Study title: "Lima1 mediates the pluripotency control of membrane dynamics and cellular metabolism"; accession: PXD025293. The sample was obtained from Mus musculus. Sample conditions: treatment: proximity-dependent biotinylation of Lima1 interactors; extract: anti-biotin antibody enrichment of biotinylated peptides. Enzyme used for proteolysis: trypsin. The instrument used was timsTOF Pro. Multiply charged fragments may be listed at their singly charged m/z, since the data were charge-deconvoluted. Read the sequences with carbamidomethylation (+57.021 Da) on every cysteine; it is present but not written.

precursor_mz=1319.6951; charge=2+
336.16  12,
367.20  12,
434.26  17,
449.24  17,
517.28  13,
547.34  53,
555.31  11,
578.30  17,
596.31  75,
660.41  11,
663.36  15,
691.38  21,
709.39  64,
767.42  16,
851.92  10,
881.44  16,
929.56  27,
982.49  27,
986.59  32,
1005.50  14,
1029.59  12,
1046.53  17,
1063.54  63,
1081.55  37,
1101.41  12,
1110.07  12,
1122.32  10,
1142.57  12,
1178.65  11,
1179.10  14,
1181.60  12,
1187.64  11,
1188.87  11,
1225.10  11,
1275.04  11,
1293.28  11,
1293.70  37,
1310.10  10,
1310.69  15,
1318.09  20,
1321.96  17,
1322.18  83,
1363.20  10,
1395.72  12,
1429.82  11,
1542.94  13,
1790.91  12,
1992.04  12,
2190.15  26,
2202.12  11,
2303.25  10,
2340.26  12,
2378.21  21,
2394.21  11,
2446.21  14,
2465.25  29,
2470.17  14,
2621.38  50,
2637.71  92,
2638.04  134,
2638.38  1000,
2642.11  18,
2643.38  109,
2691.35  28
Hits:
#1 TYALFIGDTVLVDEDGPATILTSVK (prob. 0.99)
Precursor error: -1.2 ppm
Share of listed intensity explained: 62%
Precursor neutral mass: 2637.376 Da
Peak labels:
m/z 2638.38: prec
m/z 596.31: b5
m/z 709.39: b6
m/z 1063.54: b10-H2O
m/z 547.34: y5
m/z 1293.70: b12
m/z 1081.55: b10
m/z 986.59: y10
m/z 929.56: y9
m/z 982.49: b9
m/z 2190.15: y21
m/z 691.38: b6-H2O
m/z 578.30: b5-H2O
m/z 449.24: b4
m/z 434.26: y4
m/z 881.44: b8
m/z 1310.69: prec-H2O²⁺
m/z 336.16: b3
m/z 1187.64: y23²⁺
m/z 1178.65: y23-H2O²⁺
m/z 2303.25: y22